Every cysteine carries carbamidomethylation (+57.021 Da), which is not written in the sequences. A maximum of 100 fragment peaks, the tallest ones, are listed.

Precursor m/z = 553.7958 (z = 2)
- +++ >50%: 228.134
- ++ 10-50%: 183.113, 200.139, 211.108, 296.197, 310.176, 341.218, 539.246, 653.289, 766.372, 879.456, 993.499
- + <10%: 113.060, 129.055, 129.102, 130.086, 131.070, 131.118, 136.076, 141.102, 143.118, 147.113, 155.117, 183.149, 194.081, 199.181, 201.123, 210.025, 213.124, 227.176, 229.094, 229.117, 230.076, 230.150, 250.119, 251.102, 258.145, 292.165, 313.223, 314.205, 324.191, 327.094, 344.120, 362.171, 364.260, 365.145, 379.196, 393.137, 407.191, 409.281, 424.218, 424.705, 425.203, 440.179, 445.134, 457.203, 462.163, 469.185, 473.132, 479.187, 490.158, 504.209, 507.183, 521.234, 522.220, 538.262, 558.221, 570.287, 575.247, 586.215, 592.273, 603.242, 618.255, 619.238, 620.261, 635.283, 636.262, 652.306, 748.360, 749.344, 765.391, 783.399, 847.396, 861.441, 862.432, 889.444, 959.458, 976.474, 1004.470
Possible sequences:
1) LNILNNN(deam)YK (prob. 80%)
2) LNILNN(deam)NYK (prob. 15%)
These differ only in where the modification sits.
Protein: Apolipoprotein L1 (APOL1, O14791)
Protein positions: 382-390
Organism: Homo sapiens
Neutral mass: 1105.577 Da
Ion assignments (first sequence): 129.102 is y1-H2O | 130.086 is y1-NH3 | 136.076 is imm. Y | 147.113 is y1 | 199.181 is internal IL-CO | 200.139 is a2 | 211.108 is b2-NH3 | 227.176 is internal IL | 228.134 is b2 | 229.094 is internal NN | 230.076 is internal NN(deam) | 292.165 is y2-H2O | 310.176 is y2 | 313.223 is a3 | 324.191 is b3-NH3 | 341.218 is b3 | 344.120 is internal NNN(deam) | 393.137 is internal NN(deam)Y | 407.191 is y3-H2O | 425.203 is y3 | 457.203 is internal LNNN(deam) | 507.183 is internal NNN(deam)Y | 521.234 is y4-H2O | 522.220 is y4-NH3 | 539.246 is y4 | 636.262 is y5-NH3 | 653.289 is y5 | 749.344 is y6-NH3 | 766.372 is y6 | 862.432 is y7-NH3 | 879.456 is y7 | 976.474 is y8-NH3 | 993.499 is y8

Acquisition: The sample derives from Homo sapiens. Experimental condition: material: high density lipoprotein (HDL) particles; clinical group: chronic heart failure, NYHA class IIIb; fraction: SCX salt step 2 mM; method: 2D SCX/RP LC-MS/MS, Q Exactive. Protease used: trypsin. Fragmentation was carried out by HCD.